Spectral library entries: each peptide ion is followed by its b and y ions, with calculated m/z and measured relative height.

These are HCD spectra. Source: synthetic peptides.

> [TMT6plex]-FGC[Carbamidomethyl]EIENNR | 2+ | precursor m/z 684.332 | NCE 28
m/z=175.119 rel_int=549 ion=y1
m/z=289.162 rel_int=150 ion=y2
m/z=377.239 rel_int=629 ion=b1
m/z=403.205 rel_int=969 ion=y3
m/z=434.260 rel_int=160 ion=b2
m/z=532.247 rel_int=130 ion=y4
m/z=594.291 rel_int=200 ion=b3
m/z=645.331 rel_int=619 ion=y5
m/z=723.333 rel_int=999 ion=b4
m/z=774.374 rel_int=110 ion=y6
m/z=836.417 rel_int=579 ion=b5
m/z=934.405 rel_int=100 ion=y7
m/z=965.460 rel_int=759 ion=b6
m/z=991.426 rel_int=689 ion=y8
m/z=1079.503 rel_int=180 ion=b7
m/z=1193.546 rel_int=300 ion=b8

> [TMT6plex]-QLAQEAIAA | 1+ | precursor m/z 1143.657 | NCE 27
m/z=358.229 rel_int=150 ion=b1
m/z=471.313 rel_int=190 ion=b2
m/z=542.350 rel_int=250 ion=b3
m/z=670.409 rel_int=240 ion=b4
m/z=799.451 rel_int=450 ion=b5
m/z=870.488 rel_int=729 ion=b6
m/z=983.572 rel_int=999 ion=b7
m/z=1054.609 rel_int=539 ion=b8

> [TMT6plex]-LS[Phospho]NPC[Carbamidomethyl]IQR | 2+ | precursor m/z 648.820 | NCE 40
m/z=175.119 rel_int=999 ion=y1
m/z=303.178 rel_int=140 ion=y2
m/z=343.254 rel_int=430 ion=b1
m/z=416.262 rel_int=130 ion=y3
m/z=624.296 rel_int=140 ion=b3
m/z=673.345 rel_int=539 ion=y5
m/z=787.388 rel_int=300 ion=y6
m/z=881.379 rel_int=60 ion=b5

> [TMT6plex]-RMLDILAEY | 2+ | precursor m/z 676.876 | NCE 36
m/z=182.081 rel_int=140 ion=y1
m/z=311.124 rel_int=10 ion=y2
m/z=373.215 rel_int=999 ion=b4++
m/z=382.161 rel_int=10 ion=y3
m/z=386.271 rel_int=30 ion=b1
m/z=429.757 rel_int=240 ion=b5++
m/z=486.299 rel_int=440 ion=b6++
m/z=521.818 rel_int=380 ion=b7++
m/z=586.339 rel_int=250 ion=b8++
m/z=630.396 rel_int=20 ion=b3
m/z=745.423 rel_int=450 ion=b4
m/z=858.507 rel_int=260 ion=b5
m/z=971.591 rel_int=200 ion=b6
m/z=1042.628 rel_int=150 ion=b7
m/z=1171.671 rel_int=70 ion=b8

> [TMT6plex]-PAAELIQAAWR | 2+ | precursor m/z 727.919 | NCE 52
m/z=175.119 rel_int=629 ion=y1
m/z=327.223 rel_int=40 ion=b1
m/z=361.198 rel_int=90 ion=y2
m/z=398.260 rel_int=380 ion=b2
m/z=432.235 rel_int=70 ion=y3
m/z=469.297 rel_int=390 ion=b3
m/z=503.272 rel_int=60 ion=y4
m/z=598.340 rel_int=999 ion=b4
m/z=631.331 rel_int=40 ion=y5
m/z=711.424 rel_int=450 ion=b5
m/z=744.415 rel_int=30 ion=y6
m/z=824.508 rel_int=80 ion=b6
m/z=857.499 rel_int=30 ion=y7
m/z=952.567 rel_int=20 ion=b7

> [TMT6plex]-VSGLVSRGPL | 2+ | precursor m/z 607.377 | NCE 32
m/z=229.155 rel_int=340 ion=y2
m/z=286.176 rel_int=230 ion=y3
m/z=329.239 rel_int=500 ion=b1
m/z=416.271 rel_int=130 ion=b2
m/z=442.277 rel_int=30 ion=y4
m/z=464.793 rel_int=999 ion=b7++
m/z=473.292 rel_int=50 ion=b3
m/z=493.303 rel_int=250 ion=b8++
m/z=529.309 rel_int=80 ion=y5
m/z=541.830 rel_int=100 ion=b9++
m/z=586.376 rel_int=260 ion=b4
m/z=628.378 rel_int=60 ion=y6
m/z=685.445 rel_int=250 ion=b5
m/z=741.462 rel_int=30 ion=y7
m/z=772.477 rel_int=120 ion=b6
m/z=798.483 rel_int=120 ion=y8
m/z=885.515 rel_int=460 ion=y9
m/z=985.599 rel_int=50 ion=b8